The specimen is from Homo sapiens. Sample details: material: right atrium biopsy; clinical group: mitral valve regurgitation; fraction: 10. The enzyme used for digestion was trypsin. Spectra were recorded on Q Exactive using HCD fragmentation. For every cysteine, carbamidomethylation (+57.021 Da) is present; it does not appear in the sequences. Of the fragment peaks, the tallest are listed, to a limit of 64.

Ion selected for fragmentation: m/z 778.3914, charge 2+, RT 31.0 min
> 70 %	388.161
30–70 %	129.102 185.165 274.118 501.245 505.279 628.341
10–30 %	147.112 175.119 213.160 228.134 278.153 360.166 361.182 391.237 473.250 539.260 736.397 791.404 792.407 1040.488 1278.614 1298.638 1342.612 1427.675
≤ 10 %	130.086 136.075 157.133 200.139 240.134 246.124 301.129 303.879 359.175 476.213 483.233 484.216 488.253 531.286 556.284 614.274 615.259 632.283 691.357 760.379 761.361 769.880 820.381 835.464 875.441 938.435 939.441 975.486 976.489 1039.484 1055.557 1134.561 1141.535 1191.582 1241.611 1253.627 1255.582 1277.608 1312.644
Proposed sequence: KEGGEGYVPTSYLR (prob. 0.90)
Mods: none | Formula: C69H106N18O23 | Precursor error: +0.3 ppm | Explained intensity: 12% | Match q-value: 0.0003 | Protein: Cdc42-interacting protein 4 (TRIP10, Q15642) | Residues: 584-597 | Measured neutral mass: 1554.768 Da
Fragment assignments: 136.08 Imm-Y, 175.12 y1, 240.13 b2-H2O, 736.40 y6, 769.88 parent-NH3^2, 820.38 b8, 835.46 y7, 1055.56 y9, 1241.61 y11, 1298.64 y12, 1427.68 y13